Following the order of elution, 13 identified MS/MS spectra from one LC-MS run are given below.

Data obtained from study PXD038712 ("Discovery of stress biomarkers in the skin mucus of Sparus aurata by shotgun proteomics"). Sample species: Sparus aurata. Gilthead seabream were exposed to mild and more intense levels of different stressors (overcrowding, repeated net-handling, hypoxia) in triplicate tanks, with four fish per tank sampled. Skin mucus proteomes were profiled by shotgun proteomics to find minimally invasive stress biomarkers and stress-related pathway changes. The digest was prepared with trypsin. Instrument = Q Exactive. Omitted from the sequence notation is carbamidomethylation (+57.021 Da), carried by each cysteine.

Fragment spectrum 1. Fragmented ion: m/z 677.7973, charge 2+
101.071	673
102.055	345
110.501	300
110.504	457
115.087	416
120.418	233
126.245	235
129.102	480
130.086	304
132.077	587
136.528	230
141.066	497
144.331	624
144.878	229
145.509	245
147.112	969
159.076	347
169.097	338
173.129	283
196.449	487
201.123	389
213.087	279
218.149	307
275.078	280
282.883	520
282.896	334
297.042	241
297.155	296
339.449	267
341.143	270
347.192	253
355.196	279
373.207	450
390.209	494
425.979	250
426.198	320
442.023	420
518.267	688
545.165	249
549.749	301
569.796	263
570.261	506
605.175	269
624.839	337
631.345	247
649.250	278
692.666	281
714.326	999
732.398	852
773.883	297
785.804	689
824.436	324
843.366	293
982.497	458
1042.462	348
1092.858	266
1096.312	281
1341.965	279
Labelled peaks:
- y3 +SQR, 390.209
- y4 +Q, 518.267
- y5 +L, 631.345
- y6 +T, 732.398
- b2 +GT, 159.076
- b2-18, 141.066
- immonium Q, 101.071
Peptide candidates: {"GTDDSM[Oxidation]TLQSQR": 0.90}
Calculated mass: 1353.5831 Da | Bond coverage: 5 of 11 | Source protein: Histone deacetylase complex subunit SAP18 (SAP18, A0A671U8C4) | Order not fixed by the main ion series: G1-T2, D3-M6, S10-R12

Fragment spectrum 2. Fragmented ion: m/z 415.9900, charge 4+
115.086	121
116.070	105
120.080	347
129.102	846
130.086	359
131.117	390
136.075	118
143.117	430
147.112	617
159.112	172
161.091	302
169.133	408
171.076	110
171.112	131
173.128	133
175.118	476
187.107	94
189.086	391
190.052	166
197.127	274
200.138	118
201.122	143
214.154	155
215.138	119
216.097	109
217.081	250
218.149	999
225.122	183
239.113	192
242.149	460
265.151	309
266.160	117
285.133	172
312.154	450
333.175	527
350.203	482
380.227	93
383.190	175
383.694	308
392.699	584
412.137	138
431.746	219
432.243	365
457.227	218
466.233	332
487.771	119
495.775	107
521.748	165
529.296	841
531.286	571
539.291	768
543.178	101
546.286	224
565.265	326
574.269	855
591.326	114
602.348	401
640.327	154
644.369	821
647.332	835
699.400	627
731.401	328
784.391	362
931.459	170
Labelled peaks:
- y1 +K, 147.112
- y2 +A, 218.149
- y3 +D, 333.175
- y4 +V, 432.243
- y5 +P, 529.296
- y5^2, 265.151
- b2 +LQ, 242.149
- y1-18, 129.102
- y1-17, 130.086
- y2-18, 200.138
- y2-17, 201.122
- b2-17, 225.122
- a2, 214.154
- int PVD, 312.154
- int PVDA, 383.190
Peptide candidates: {"LQLTHKPVNTPVDAK": 0.90}
Calculated mass: 1659.9308 Da | Bond coverage: 6 of 14 | Source protein: Epithelial cell adhesion molecule (EPCAM, A0A671V6T6) | Order not fixed by the main ion series: L1-Q2, L3-T10

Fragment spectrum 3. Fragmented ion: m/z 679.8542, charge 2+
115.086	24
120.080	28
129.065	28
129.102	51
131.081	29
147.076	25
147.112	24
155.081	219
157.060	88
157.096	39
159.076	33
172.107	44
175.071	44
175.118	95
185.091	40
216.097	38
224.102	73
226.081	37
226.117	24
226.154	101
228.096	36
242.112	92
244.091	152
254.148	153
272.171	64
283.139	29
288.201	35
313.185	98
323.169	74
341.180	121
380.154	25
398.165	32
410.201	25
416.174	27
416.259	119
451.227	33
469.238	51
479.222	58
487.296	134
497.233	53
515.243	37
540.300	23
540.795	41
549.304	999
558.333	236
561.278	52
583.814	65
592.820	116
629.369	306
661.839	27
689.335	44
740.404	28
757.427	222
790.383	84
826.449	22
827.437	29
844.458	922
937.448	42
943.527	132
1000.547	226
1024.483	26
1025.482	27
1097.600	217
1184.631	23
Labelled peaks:
- y1 +R, 175.118
- y2 +L, 288.201
- y4 +GA, 416.259
- y5 +A, 487.296
- y6 +A, 558.333
- y7 +A, 629.369
- y8 +Q, 757.427
- y9 +S, 844.458
- y10 +V, 943.527
- y11 +G, 1000.547
- y12 +P, 1097.600
- y12^2, 549.304
- y13 +S, 1184.631
- y13^2, 592.820
- b2 +SS, 175.071
- b5 +SPG, 416.174
- b6 +V, 515.243
- y8-17, 740.404
- y9-18, 826.449
- y9-17, 827.437
- y12-18^2, 540.300
- y12-17^2, 540.795
- y13-18^2, 583.814
- b2-18, 157.060
- b3-18, 244.091
- b5-18, 398.165
- b6-18, 497.233
- a2, 147.076
- int AG, 129.065
- int GV-28, 129.102
- int PG, 155.081
- int GV, 157.096
- int SP, 185.091
- int SQ, 216.097
- int SPG-18, 224.102
- int SPG, 242.112
- int PGV, 254.148
- int AGAL, 313.185
- int SPGV, 341.180
- int PGVSQ, 469.238
Peptide candidates: {"SSSPGVSQAAAGALR": 0.99}
Calculated mass: 1357.6950 Da | Bond coverage: 12 of 14 | Source protein: Plakophilin 1 (PKP1, A0A671YI06) | Order not fixed by the main ion series: G12-A13
Further peaks fit a co-eluting peptide: ASSSSFTQSAMPR (2+, m/z 678.81): b2 159.076, y2 272.171, y5 561.278, y6 689.335, y7 790.383, y8 937.448, y9 1024.483

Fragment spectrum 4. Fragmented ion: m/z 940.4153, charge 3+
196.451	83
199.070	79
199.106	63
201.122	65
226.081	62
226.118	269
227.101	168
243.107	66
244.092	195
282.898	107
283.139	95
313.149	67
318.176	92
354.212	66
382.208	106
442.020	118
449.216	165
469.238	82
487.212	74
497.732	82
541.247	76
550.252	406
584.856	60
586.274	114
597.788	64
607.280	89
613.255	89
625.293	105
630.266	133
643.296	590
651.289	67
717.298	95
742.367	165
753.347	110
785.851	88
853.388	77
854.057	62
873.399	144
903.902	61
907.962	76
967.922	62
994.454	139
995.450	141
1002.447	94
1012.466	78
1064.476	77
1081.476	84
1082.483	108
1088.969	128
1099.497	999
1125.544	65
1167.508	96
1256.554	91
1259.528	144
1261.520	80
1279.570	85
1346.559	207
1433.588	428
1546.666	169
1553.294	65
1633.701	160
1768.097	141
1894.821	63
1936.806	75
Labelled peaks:
- y3 +GNK, 318.176
- y4 +M, 449.216
- y5 +H, 586.274
- y7 +VG, 742.367
- y8 +M, 873.399
- y9 +E, 1002.447
- y10 +P, 1099.497
- y10^2, 550.252
- y11 +C, 1259.528
- y11^2, 630.266
- y12 +S, 1346.559
- y13 +S, 1433.588
- y13^2, 717.298
- y14 +I, 1546.666
- y15 +S, 1633.701
- y18^2 +ETA, 967.922
- y20^2 +NQ, 1088.969
- y24^2, 1279.570
- y24^3, 853.388
- b5, 487.212
- b7 +GV, 643.296
- y10-18^2, 541.247
- b3-18, 244.092
- b7-18, 625.293
- int PE-28, 199.106
- int SI, 201.122
- int PQ, 226.118
- int PE, 227.101
- int NQ, 243.107
- int PQG, 283.139
- int SPQ, 313.149
- int PQGV, 382.208
- int PEMVGH, 651.289
Peptide candidates: {"SSSPQGVNQETASISSCPEMVGHMGNK": 0.99}
Calculated mass: 2818.2320 Da | Bond coverage: 16 of 26 | Source protein: Connector enhancer of kinase suppressor of Ras 1 (cnksr1, A0A671VAN0) | Order not fixed by the main ion series: P4-Q5, G6-V7, N8-Q9, E10-A12, V21-G22, G25-K27

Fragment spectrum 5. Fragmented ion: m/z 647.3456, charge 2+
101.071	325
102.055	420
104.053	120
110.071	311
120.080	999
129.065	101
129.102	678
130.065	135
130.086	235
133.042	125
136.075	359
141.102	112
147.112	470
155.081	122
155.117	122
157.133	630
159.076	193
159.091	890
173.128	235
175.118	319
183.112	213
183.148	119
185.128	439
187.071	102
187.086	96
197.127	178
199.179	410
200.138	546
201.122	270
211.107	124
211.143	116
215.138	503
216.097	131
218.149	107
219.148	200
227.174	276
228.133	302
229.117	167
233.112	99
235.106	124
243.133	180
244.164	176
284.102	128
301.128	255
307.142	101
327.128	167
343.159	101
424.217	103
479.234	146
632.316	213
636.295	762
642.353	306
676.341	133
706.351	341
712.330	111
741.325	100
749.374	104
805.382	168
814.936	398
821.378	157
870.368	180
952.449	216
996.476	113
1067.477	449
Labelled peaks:
- y1 +K, 147.112
- y2 +C, 307.142
- y5 +EYL, 712.330
- y8 +GNI, 996.476
- b2 +LA, 185.128
- y1-18, 129.102
- y1-17, 130.086
- a2, 157.133
- immonium E, 102.055
- immonium C(cam), 133.042
- immonium Y, 136.075
Peptide candidates: {"LALGNIEYLCK": 0.90}
Calculated mass: 1292.6799 Da | Bond coverage: 5 of 10 | Source protein: Fas (tnfrsf6)-associated via death domain (fadd, A0A671UHS6) | Order not fixed by the main ion series: L1-A2, G4-I6, E7-L9

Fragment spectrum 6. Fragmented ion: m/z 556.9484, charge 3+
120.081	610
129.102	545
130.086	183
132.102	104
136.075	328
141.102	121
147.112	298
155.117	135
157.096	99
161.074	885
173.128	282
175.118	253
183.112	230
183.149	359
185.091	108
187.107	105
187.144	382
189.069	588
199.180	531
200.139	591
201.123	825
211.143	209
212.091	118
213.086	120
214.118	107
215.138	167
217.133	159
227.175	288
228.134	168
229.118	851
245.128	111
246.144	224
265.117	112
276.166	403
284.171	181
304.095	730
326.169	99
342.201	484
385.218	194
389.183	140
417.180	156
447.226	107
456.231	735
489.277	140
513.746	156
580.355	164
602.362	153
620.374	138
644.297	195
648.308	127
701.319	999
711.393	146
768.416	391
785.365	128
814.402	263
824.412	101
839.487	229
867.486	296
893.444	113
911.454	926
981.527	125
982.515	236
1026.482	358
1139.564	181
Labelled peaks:
- y1 +K, 147.112
- y2 +H, 284.171
- y3 +T, 385.218
- y6 +GSD, 644.297
- y7 +G, 701.319
- y8 +L, 814.402
- y9 +P, 911.454
- y9^2, 456.231
- y10 +D, 1026.482
- y10^2, 513.746
- y11 +L, 1139.564
- b2 +GM, 189.069
- b3 +D, 304.095
- b4 +I, 417.180
- y1-18, 129.102
- y1-17, 130.086
- y9-18, 893.444
- y9-18^2, 447.226
- a2, 161.074
- a4, 389.183
- int LGG, 228.134
- int LDP, 326.169
- int DII, 342.201
Peptide candidates: {"GMDIILDPLGGSDTHK": 0.99}
Calculated mass: 1667.8189 Da | Bond coverage: 12 of 15 | Source protein: Vesicle amine transport 1 (VAT1, A0A671W5S6) | Order not fixed by the main ion series: G1-M2, G11-D13

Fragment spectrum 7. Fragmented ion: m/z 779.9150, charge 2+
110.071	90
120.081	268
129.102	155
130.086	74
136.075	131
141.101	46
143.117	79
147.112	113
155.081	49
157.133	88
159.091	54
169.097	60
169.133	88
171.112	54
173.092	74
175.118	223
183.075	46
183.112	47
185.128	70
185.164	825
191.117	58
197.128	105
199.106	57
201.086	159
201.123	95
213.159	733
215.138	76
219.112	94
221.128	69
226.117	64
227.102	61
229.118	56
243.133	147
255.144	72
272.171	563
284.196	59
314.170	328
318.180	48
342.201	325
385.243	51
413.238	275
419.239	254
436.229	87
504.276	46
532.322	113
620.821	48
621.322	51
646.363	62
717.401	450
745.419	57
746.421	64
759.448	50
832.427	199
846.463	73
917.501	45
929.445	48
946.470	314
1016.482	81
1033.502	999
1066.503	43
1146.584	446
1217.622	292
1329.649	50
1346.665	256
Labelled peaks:
- y1 +R, 175.118
- y2 +P, 272.171
- y3 +F, 419.239
- y4 +L, 532.322
- y6 +GQ, 717.401
- y7 +D, 832.427
- y8 +N, 946.470
- y9 +S, 1033.502
- y10 +L, 1146.584
- y11 +A, 1217.622
- y12 +E, 1346.665
- b2 +VL, 213.159
- b3 +E, 342.201
- b4 +A, 413.238
- y2-17, 255.144
- y8-17, 929.445
- y9-17, 1016.482
- y12-17, 1329.649
- a2, 185.164
- a4, 385.243
- int AL-28, 157.133
- int EA-28, 173.092
- int EA-18, 183.075
- int LS-18, 183.112
- int AL, 185.128
- int EA, 201.086
- int LS, 201.123
- int LE-28, 215.138
- int LE, 243.133
- int LEA, 314.170
- immonium F, 120.081
Peptide candidates: {"VLEALSNDGQLFPR": 0.99}
Calculated mass: 1557.8151 Da | Bond coverage: 11 of 13 | Source protein: Fatty acid synthase (FASN, A0A671VFH0) | Order not fixed by the main ion series: V1-L2, G9-Q10

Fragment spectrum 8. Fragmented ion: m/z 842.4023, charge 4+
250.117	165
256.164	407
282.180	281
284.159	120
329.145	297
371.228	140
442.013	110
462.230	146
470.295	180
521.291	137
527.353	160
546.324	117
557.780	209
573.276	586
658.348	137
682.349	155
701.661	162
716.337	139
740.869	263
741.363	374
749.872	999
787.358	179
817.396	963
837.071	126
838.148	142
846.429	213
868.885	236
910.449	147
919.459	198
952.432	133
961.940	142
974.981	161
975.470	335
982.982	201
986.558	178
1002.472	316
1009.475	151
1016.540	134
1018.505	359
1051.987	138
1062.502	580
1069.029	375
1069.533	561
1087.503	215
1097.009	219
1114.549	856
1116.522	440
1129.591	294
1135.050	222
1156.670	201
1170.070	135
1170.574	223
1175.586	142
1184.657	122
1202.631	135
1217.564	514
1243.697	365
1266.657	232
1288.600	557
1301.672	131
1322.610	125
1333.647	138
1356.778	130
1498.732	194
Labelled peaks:
- y5, 521.291
- y6 +H, 658.348
- y8 +ST, 846.429
- y9 +E, 975.470
- y10 +S, 1062.502
- y11 +L, 1175.586
- y13 +SA, 1333.647
- b11, 1322.610
- b13^2 +HN, 787.358
- b14^2 +Y, 868.885
- b18-18^2, 1051.987
- b19-18^2, 1087.503
- parent-17^4, 838.148
Peptide candidates: {"LSHTEDHNQFLHNYPSLSALSESTHSSSIK": 0.90}
Calculated mass: 3365.5913 Da | Bond coverage: 10 of 29 | Order not fixed by the main ion series: L1-L11, H12-N13, P15-L17, S18-A19, S23-T24, S26-K30

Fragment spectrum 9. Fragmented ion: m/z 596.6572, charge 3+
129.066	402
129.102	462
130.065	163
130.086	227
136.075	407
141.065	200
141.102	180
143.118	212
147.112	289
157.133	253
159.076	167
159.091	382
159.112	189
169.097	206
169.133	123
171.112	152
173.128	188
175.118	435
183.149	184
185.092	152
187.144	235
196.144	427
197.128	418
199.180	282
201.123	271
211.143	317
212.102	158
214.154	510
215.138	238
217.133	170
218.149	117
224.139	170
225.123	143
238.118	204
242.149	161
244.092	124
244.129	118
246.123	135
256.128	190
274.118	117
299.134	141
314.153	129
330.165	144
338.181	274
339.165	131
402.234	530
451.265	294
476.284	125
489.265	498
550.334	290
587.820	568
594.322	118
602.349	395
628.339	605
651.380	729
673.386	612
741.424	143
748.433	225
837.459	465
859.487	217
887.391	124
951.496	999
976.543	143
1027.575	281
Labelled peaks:
- y1 +K, 147.112
- y2 +A, 218.149
- y4 +PS, 402.234
- y5 +S, 489.265
- y6 +I, 602.349
- y7 +A, 673.386
- y9 +SV, 859.487
- y11 +PA, 1027.575
- b2 +GT, 159.076
- y1-18, 129.102
- y1-17, 130.086
- y2-17, 201.123
- b2-18, 141.065
- b3-18, 212.102
- b4-18, 299.134
- int PAS-18, 238.118
- int PAS, 256.128
Peptide candidates: {"GTASIMSIPASVAISPSAK": 0.99}
Calculated mass: 1786.9499 Da | Bond coverage: 9 of 18 | Source protein: Protein-glutamine gamma-glutamyltransferase 2 (A0A671URP0) | Order not fixed by the main ion series: G1-T2, A3-I8, P9-A10, S11-V12, P16-S17

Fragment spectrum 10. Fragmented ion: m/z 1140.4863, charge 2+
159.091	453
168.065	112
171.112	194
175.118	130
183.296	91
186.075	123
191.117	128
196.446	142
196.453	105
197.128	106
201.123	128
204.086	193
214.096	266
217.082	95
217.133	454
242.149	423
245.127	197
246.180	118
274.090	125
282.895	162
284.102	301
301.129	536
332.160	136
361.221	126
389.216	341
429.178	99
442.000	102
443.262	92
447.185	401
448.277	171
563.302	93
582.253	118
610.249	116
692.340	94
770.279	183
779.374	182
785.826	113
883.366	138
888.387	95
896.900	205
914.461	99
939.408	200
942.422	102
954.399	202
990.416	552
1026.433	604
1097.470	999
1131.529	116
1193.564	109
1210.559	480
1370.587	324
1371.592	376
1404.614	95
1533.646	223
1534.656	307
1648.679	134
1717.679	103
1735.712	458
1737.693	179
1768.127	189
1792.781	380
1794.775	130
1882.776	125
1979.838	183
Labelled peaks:
- y2 +VK, 246.180
- y4 +TT, 448.277
- y5 +D, 563.302
- y6 +E, 692.340
- y7 +S, 779.374
- y8 +C, 939.408
- y9 +S, 1026.433
- y10 +A, 1097.470
- y11 +I, 1210.559
- y12 +C, 1370.587
- y13 +Y, 1533.646
- y14 +D, 1648.679
- y15 +S, 1735.712
- y16 +F, 1882.776
- y17 +P, 1979.838
- y17^2, 990.416
- b2 +WN, 301.129
- b2-17, 284.102
- int TV, 201.123
- int SE, 217.082
- int PF-28, 217.133
- int PF, 245.127
- int PFS, 332.160
- int PFSD, 447.185
- int PFSDY, 610.249
- int PFSDYC, 770.279
- immonium W, 159.091
- y12 iso1, 1371.592
- y13 iso1, 1534.656
Peptide candidates: {"WNPFSDYCIASCSEDTTVK": 0.99}
Calculated mass: 2278.9511 Da | Bond coverage: 15 of 18 | Source protein: Coronin (CORO2A, A0A671WN44) | Order not fixed by the main ion series: W1-N2, V18-K19

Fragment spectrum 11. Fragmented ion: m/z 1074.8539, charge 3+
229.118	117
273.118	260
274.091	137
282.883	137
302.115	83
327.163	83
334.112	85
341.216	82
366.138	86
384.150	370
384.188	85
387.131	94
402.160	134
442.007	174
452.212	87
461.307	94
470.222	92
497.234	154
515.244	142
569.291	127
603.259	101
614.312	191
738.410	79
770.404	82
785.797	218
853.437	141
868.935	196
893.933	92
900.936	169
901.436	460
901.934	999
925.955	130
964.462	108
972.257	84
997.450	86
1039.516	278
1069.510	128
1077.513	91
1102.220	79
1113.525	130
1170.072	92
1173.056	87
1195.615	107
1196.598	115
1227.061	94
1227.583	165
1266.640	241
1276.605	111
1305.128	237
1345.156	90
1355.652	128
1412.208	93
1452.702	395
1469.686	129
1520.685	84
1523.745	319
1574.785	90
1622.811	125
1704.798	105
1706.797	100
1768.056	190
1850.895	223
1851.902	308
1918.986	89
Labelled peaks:
- y4, 461.307
- y6 +NY, 738.410
- y7 +D, 853.437
- y8 +W, 1039.516
- y10 +GV, 1195.615
- y11 +A, 1266.640
- y13 +GE, 1452.702
- y14 +A, 1523.745
- y15 +V, 1622.811
- y17 +PM, 1850.895
- y17^2, 925.955
- y20^2 +TGE, 1069.510
- y24^2, 1276.605
- y25^2 +G, 1305.128
- b4, 402.160
- b5 +L, 515.244
- b6 +V, 614.312
- b8 +GV, 770.404
- b4-18, 384.150
- b5-18, 497.234
- int DL, 229.118
- int SGQ, 273.118
- int WD, 302.115
- int QLV, 341.216
- y17 iso1, 1851.902
Peptide candidates: {"ESGQLVGVDLSTGEPMVAGEAGVWDNYSVKK": 0.99}
Calculated mass: 3221.5551 Da | Bond coverage: 16 of 30 | Source protein: Chaperonin containing TCP1, subunit 6A (zeta 1) (CCT6B, A0A671X5C7) | Order not fixed by the main ion series: E1-Q4, D9-S11, T12-E14, P15-M16, G19-E20, G22-V23, N26-Y27, S28-K31

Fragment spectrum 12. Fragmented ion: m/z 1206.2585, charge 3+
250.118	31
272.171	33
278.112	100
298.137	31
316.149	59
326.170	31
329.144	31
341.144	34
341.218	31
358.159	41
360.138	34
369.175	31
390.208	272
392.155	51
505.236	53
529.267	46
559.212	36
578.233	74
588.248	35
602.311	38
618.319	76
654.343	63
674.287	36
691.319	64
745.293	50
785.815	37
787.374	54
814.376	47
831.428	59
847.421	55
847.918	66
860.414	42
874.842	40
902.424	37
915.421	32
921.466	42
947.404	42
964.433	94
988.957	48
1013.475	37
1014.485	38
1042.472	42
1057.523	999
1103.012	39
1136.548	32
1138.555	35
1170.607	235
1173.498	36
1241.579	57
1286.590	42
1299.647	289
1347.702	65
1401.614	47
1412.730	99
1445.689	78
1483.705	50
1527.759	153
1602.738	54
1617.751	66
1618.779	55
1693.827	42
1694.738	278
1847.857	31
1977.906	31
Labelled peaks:
- y4, 390.208
- y5 +D, 505.236
- y6 +I, 618.319
- y8 +NV, 831.428
- y10 +PE, 1057.523
- y10^2, 529.267
- y11 +L, 1170.607
- y12 +E, 1299.647
- y13 +I, 1412.730
- y14 +D, 1527.759
- b2 +NY, 278.112
- b3 +N, 392.155
- b4 +W, 578.233
- b5 +L, 691.319
- b7 +LC, 964.433
- b15, 1847.857
- b16^2 +E, 988.957
- b18^2 +ID, 1103.012
- b5-17, 674.287
- b6-17, 787.374
- b7-17, 947.404
- b10-18, 1286.590
- b15-18^2, 915.421
- a2, 250.118
- int PEN, 341.144
- int EID, 358.159
- int TEE, 360.138
- int PKDEAL, 654.343
Peptide candidates: {"NYNWLLCPKDEALTEEIDIELPENVIDGSAR": 0.99}
Calculated mass: 3615.7403 Da | Bond coverage: 16 of 30 | Order not fixed by the main ion series: N1-Y2, L6-C7, P8-E15, P22-E23, N24-V25, G28-R31

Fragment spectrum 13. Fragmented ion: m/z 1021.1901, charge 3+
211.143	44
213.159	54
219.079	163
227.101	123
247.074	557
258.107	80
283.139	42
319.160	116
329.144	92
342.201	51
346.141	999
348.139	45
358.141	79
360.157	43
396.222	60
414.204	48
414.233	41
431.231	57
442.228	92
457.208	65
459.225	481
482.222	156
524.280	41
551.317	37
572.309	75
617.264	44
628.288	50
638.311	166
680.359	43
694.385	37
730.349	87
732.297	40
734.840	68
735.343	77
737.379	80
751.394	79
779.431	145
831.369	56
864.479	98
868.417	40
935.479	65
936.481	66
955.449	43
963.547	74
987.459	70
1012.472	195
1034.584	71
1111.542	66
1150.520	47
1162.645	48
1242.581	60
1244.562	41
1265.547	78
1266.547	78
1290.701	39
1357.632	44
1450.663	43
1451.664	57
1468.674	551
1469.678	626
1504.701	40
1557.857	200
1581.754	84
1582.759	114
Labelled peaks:
- y4, 551.317
- y5 +E, 680.359
- y6 +A, 751.394
- y7 +L, 864.479
- y8 +V, 963.547
- y9 +A, 1034.584
- y10 +Q, 1162.645
- y11 +Q, 1290.701
- y14 +PGL, 1557.857
- y14^2, 779.431
- b3 +AAD, 258.107
- b4 +A, 329.144
- b5 +L, 442.228
- b7 +AD, 628.288
- b14, 1357.632
- b15 +F, 1504.701
- a5, 414.233
Peptide candidates: {"AADALADPGQYGNLFPGLQQAVLAEQYLK": 0.99}
Calculated mass: 3060.5557 Da | Bond coverage: 14 of 28 | Source protein: Coatomer subunit beta' (LOC115572341, A0A671W6E6) | Order not fixed by the main ion series: A1-D3, A6-D7, P8-L14, P16-L18, Q26-K29